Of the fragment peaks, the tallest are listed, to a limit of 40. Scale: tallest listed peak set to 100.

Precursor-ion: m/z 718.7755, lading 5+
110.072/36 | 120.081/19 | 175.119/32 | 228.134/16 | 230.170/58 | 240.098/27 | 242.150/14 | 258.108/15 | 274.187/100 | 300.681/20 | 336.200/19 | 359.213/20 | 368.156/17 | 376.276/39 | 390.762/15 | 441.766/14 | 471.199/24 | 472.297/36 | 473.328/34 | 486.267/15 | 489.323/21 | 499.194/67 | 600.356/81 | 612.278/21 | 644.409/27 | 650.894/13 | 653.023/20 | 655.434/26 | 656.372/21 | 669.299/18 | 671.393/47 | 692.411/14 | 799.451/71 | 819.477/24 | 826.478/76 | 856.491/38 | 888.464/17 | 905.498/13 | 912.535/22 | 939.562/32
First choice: (+229.16)-ELQAQLQEQQVQVEM(+15.99)DM(+15.99)SK(+229.16)PDLTAALR
Match probability: 0.90
Also possible: none in contention
PTMs: a TMT 6/10/11-plex tag on the N-terminus, oxidation on M15, oxidation on M17 and a TMT 6/10/11-plex tag on K19
Mass error: -3.4 ppm
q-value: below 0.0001
Organism: Equus caballus
Residues the ladder does not order: Q7-M17, S18-K19, P20-D21, L22-L26
Peaks accounted for: 600.36 is b3, 799.45 is b5, 230.17 is whole tag, 671.39 is b4, 856.49 is y8, 472.30 is b2, 175.12 is y1, 644.41 is y6, 912.54 is b6, 359.21 is b1, 650.89 is y10^2

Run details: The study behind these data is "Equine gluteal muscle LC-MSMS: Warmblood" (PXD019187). Source species: Equus caballus. Recorded for this sample: strain: Warmblood; material: gluteus medius muscle; mixed groups: myofibrillar myopathy and control horses in one TMT10 set; extract: RIPA buffer protein extract, tryptic peptides. Enzyme: trypsin. Acquisition instrument: Q Exactive HF.